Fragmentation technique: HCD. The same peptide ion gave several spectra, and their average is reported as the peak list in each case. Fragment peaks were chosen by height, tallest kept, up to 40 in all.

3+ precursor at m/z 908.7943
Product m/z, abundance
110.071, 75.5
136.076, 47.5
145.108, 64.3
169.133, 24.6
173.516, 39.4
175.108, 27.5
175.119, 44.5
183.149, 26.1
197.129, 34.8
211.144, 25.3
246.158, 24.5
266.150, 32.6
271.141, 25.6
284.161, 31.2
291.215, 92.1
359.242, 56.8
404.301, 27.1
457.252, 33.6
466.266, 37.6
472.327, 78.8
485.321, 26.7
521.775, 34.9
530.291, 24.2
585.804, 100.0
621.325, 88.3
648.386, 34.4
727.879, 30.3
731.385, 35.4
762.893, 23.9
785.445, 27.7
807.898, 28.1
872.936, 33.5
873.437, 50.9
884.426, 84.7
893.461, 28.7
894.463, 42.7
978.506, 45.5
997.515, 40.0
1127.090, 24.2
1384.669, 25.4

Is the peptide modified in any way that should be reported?
Yes, it bears an iTRAQ 4-plex tag on the N-terminus and carbamidomethylation on C12.

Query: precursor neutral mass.
With 1.00728 as the proton mass, (m/z − 1.00728) × 3 = 2723.361 Da.

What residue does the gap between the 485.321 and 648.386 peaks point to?
Taking the difference yields 163.065, in agreement with tyrosine (Y), residue mass 163.063.

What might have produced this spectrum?
[+144.1021]-LINYHQEQAVNC[+57.0215]LLGNVFYER
Match confidence: high

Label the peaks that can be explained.
| m/z | ion |
|---|---|
| 110.071 | Imm-H |
| 136.076 | Imm-Y |
| 145.108 | tag ion |
| 175.119 | y_1 |
| 271.141 | internal-GNV |
| 457.252 | b_6^2 |
| 485.321 | b_3 |
| 521.775 | b_7^2 |
| 585.804 | b_8^2 |
| 621.325 | b_9^2 |
| 648.386 | b_4 |
| 727.879 | b_11^2 |
| 785.445 | b_5 |
| 807.898 | b_12^2 |
| 884.426 | y_7 |
| 997.515 | y_8 |
| 1384.669 | y_11 |

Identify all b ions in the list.
b3, b4, b5, b6, b7, b8, b9, b11 and b12.

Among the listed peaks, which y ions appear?
y1, y7, y8 and y11.

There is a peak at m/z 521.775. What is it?
At m/z 521.775: b_7^2, corresponding to the first 7 residues (LINYHQE), charge 2+.